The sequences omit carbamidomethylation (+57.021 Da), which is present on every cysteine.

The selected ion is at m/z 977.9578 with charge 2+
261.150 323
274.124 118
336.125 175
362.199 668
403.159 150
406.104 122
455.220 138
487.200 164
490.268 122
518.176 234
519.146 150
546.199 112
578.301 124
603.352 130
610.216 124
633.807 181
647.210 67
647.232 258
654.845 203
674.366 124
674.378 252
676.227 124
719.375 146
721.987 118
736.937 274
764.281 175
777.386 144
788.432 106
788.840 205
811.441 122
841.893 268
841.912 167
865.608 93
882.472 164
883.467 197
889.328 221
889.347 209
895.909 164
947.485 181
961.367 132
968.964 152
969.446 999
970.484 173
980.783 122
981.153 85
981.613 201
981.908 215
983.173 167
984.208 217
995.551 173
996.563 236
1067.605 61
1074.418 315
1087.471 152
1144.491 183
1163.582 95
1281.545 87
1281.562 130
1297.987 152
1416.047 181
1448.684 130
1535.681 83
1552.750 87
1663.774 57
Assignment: CIEDEGGQALAHALQTNK
Confidence: almost certain, 99%
PTMs: only the fixed ones
Molecular formula: C80H131N25O30S
Explained intensity: 44%
Cleavages seen: 13 of 17
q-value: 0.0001
Termini: one end was not made by the enzyme
Fragment ions: 261.150 -> y2+; 362.199 -> y3+; 490.268 -> y4+; 603.352 -> y5+; 674.378 -> y6+; 811.441 -> y7+; 882.472 -> y8+; 995.551 -> y9+; 654.845 -> y13++; 719.375 -> y14++; 1552.750 -> y15+; 274.124 -> b2+; 403.159 -> b3+; 647.232 -> b5+; 889.328 -> b8+; 1144.491 -> b11+; 1281.545 -> b12+; 1663.774 -> y16-H2O+; 788.840 -> b15-NH3++; 895.909 -> b17-H2O++; 968.964 -> parent-H2O++; 969.446 -> parent-NH3++; 487.200 -> internal-IEDE

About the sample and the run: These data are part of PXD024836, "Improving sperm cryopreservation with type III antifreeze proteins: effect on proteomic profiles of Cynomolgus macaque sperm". Sample details: organism: Macaca fascicularis; material: sperm. Proteins were digested with trypsin. MS used: timsTOF Pro.